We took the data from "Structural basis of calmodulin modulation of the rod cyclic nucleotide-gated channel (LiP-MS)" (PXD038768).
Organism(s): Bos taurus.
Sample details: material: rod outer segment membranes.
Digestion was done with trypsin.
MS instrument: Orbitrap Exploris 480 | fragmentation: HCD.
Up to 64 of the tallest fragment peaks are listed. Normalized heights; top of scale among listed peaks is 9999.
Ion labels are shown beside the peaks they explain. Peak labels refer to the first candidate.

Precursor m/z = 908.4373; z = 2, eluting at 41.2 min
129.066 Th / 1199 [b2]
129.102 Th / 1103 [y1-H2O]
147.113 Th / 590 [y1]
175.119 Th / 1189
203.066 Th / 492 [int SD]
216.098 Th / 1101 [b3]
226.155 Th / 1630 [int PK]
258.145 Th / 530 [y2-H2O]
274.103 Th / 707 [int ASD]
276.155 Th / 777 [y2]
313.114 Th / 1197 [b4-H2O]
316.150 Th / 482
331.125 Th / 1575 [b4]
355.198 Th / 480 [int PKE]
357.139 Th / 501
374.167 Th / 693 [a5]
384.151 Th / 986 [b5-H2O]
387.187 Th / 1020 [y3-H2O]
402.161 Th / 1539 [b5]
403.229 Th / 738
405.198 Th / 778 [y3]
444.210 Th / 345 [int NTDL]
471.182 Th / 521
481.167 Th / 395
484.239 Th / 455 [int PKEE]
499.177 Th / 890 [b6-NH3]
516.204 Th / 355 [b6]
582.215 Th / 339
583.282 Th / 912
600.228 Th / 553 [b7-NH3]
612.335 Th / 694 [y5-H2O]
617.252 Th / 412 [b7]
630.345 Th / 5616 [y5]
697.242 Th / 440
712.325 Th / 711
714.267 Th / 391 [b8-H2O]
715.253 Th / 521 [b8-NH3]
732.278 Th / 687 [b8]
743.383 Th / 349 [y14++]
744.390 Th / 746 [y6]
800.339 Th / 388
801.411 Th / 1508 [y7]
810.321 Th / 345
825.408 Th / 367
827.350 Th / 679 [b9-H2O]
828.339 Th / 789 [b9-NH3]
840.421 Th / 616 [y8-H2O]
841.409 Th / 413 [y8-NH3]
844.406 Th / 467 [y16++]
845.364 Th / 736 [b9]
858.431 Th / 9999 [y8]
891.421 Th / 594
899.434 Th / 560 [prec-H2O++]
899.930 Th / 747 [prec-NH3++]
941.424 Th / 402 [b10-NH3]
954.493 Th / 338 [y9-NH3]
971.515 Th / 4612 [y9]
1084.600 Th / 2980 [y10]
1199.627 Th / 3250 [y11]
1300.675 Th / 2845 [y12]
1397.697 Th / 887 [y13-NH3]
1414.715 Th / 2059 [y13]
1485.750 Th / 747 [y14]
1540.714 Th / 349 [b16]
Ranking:
* GASDANTDLIGGNPKEEK [near certain]
Mods: none
Elemental formula: C74H122N22O31
Mass error: -2.5 ppm
Share of listed intensity explained: 89%
Residues the ladder does not order: G1-A2, P14-K15